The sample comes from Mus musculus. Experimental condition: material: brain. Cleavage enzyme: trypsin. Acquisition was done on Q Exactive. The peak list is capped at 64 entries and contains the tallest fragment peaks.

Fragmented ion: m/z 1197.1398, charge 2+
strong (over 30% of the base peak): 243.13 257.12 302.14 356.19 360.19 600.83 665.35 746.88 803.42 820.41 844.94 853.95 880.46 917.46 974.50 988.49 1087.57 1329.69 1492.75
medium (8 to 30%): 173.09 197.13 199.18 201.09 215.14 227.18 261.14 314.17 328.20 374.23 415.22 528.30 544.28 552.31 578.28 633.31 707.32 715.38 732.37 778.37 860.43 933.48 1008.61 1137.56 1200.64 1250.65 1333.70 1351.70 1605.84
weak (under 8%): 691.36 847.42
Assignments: 243.13 -> y2-H2O; 257.12 -> internal-GAGA; 261.14 -> y2; 302.14 -> internal-TAE; 314.17 -> internal-AEI; 328.20 -> a5; 356.19 -> b5; 360.19 -> internal-PVY; 374.23 -> y3; 415.22 -> internal-LTAE; 552.31 -> b7; 633.31 -> internal-PVYMAA; 715.38 -> b8; 917.46 -> b10; 988.49 -> b11; 1087.57 -> b12; 1200.64 -> b13; 1329.69 -> b14; 1492.75 -> b15; 1605.84 -> b16
Peptide: VGAGAPVYMAAVLEYLTAEILEL, probability 99%
Modifications: none; Elemental formula: C111H177N23O33S; Monoisotopic mass: 2392.2600 Da; Precursor error: +2.1 ppm; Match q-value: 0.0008; Termini: one end was not made by the enzyme